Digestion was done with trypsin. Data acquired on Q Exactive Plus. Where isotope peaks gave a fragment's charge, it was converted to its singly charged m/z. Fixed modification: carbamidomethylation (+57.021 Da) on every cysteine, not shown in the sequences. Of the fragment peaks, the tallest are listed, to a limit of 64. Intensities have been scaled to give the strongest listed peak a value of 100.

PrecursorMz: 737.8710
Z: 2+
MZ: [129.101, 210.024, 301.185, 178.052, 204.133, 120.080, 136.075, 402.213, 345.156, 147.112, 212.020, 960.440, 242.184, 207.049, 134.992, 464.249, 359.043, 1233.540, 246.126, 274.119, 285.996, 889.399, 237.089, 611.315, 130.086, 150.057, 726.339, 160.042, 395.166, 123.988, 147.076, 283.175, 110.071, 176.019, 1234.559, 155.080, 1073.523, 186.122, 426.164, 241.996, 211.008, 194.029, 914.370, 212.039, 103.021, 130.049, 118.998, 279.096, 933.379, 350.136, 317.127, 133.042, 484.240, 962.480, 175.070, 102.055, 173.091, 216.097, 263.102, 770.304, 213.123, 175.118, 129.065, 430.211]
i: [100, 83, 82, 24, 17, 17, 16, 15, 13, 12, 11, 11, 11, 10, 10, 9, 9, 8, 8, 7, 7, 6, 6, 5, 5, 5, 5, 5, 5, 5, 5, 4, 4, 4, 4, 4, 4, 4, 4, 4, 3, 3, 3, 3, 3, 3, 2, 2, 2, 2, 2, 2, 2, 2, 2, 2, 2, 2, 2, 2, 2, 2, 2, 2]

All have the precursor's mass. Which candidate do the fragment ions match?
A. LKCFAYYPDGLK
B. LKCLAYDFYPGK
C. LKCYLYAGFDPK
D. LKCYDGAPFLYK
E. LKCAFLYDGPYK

B (LKCLAYDFYPGK). Matched b and y ion counts: 5 for A, 12 for B, 5 for C, 5 for D and 6 for E.

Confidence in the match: 0.99
Annotated peaks:
120.08  imm(F)
129.10  y(1)-H2O
130.09  y(1)-NH3
133.04  imm(C(cam))
136.08  imm(Y)
147.11  y(1)
186.12  y(2)-H2O
204.13  y(2)
242.18  b(2)
283.18  y(3)-H2O
301.19  y(3)
345.16  int. CLA
402.21  b(3)
426.16  int. YDF
464.25  y(4)
611.32  y(5)
726.34  y(6)
889.40  y(7)
960.44  y(8)
1073.52  y(9)
1233.54  y(10)